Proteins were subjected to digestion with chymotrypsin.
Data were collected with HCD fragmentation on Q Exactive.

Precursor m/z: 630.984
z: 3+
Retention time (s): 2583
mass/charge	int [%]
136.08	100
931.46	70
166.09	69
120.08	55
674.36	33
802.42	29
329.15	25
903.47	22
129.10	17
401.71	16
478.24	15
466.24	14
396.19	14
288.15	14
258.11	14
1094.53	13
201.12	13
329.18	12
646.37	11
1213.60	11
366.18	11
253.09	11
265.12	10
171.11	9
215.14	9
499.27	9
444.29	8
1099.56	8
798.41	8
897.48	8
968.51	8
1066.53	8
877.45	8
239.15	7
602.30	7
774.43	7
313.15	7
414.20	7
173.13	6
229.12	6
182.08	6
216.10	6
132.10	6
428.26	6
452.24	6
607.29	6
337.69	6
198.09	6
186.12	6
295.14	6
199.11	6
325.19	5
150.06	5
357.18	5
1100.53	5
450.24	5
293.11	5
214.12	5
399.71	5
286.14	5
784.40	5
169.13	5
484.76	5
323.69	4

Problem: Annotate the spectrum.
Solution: 166.09 (y1), 171.11 (b2), 286.14 (b3), 357.18 (b4), 798.41 (b8), 399.71 (b8^2+), 897.48 (b9), 968.51 (b10), 484.76 (b10^2+), 1099.56 (b11), 1213.60 (b12), 329.18 (a4), 258.11 (internal-DAA), 295.14 (internal-NPT-H2O), 313.15 (internal-NPT), 414.20 (internal-PTNT), 120.08 (immonium F)

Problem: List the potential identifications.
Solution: IGDAAKNQVAMNPTNTVF [99%]

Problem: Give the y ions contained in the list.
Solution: y1.

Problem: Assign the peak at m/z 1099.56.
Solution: For m/z 1099.56, the assignment is b11: the first 11 residues (IGDAAKNQVAM), charge 1+.

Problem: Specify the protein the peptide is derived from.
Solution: Heat shock cognate 71 kDa protein (HSPA8, P11142), residues 51 to 68.